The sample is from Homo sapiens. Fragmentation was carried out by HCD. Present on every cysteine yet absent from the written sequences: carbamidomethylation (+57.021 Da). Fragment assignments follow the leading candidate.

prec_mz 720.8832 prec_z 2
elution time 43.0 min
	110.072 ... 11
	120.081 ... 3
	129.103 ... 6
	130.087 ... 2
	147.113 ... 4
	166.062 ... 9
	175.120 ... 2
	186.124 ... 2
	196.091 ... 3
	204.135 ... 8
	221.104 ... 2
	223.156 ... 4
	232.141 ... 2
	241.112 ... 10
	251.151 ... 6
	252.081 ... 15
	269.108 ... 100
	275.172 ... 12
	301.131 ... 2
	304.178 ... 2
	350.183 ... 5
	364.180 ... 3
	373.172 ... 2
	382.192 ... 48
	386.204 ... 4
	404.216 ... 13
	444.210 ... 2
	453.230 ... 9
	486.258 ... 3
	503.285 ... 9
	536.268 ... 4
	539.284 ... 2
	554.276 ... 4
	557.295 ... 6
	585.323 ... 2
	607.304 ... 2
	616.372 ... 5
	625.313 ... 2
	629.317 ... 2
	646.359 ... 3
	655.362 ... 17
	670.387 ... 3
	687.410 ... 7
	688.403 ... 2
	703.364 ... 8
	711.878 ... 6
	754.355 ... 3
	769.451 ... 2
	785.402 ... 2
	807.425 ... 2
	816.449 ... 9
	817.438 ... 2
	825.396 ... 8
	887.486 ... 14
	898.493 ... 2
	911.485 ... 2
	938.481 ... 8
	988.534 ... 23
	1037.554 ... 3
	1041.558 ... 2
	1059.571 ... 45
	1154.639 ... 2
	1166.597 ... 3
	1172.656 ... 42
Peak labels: y1+ +K 147.113 | y2+ +G 204.135 | y3+ +A 275.172 | y4+ +E 404.216 | y5+ +V 503.285 | y6+ +L 616.372 | y7+ +A 687.410 | y8+ +E 816.449 | y9+ +A 887.486 | y10+ +T 988.534 | y11+ +A 1059.571 | y12+ +L 1172.656 | y13++ +H 655.362 | b2+ +MH 269.108 | b3+ +L 382.192 | b4+ +A 453.230 | b5+ +T 554.276 | b6+ +A 625.313 | b7+ +E 754.355 | b8+ +A 825.396 | b9+ +L 938.481 | b10+ +V 1037.554 | b11+ +E 1166.597 | y1-H2O+ 129.103 | y1-NH3+ 130.087 | y2-H2O+ 186.124 | y4-H2O+ 386.204 | y5-NH3+ 486.258 | y11-H2O+ 1041.558 | y12-H2O+ 1154.639 | y13-H2O++ 646.359 | b3-H2O+ 364.180 | b5-H2O+ 536.268 | b6-H2O+ 607.304 | a2+ 241.112 | prec-H2O++ 711.878 | HL-CO internal 223.156 | HL internal 251.151 | ATAE internal 373.172 | immonium H 110.072
Candidates, best first:
1. MHLATAEALVEAGK, confident, 99%
PTMs: none | Monoisotopic mass: 1439.7442 Da | Cleavages seen: 13 of 13 | Source protein: ADP-ribosylhydrolase ARH1 (ADPRH, P54922) | Residues: 59-72